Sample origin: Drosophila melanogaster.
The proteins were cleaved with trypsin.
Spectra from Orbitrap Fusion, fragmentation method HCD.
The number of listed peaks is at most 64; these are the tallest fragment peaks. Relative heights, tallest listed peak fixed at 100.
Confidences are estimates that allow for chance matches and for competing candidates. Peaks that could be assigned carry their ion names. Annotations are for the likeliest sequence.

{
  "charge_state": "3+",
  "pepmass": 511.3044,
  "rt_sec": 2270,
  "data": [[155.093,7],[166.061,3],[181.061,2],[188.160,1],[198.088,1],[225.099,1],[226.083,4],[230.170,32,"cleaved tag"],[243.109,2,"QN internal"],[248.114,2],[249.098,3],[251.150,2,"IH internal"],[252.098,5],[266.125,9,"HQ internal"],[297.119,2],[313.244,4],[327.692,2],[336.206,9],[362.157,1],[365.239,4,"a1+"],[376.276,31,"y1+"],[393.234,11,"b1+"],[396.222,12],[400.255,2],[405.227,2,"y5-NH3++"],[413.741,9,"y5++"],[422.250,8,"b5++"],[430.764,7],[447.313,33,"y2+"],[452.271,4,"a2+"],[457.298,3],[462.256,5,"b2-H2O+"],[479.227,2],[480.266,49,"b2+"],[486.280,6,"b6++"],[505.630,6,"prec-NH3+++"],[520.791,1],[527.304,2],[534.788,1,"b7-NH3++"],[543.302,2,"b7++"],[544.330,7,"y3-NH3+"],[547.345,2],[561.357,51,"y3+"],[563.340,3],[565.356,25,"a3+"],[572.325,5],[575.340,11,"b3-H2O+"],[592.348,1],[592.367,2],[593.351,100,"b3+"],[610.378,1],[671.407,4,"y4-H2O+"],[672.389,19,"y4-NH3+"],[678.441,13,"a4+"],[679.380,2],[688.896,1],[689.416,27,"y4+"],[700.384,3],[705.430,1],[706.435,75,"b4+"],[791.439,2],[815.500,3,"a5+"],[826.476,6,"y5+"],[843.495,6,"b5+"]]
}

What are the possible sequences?
1. (tmt)-YSLIHQNAK(tmt) [99%]

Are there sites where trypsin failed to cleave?
No missed cleavages.

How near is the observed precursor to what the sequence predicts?
Calculated m/z 511.3047 implies an error of -0.7 ppm.

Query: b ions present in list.
b1, b2, b3, b4, b5, b6 and b7.

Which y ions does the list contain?
y1, y2, y3, y4 and y5.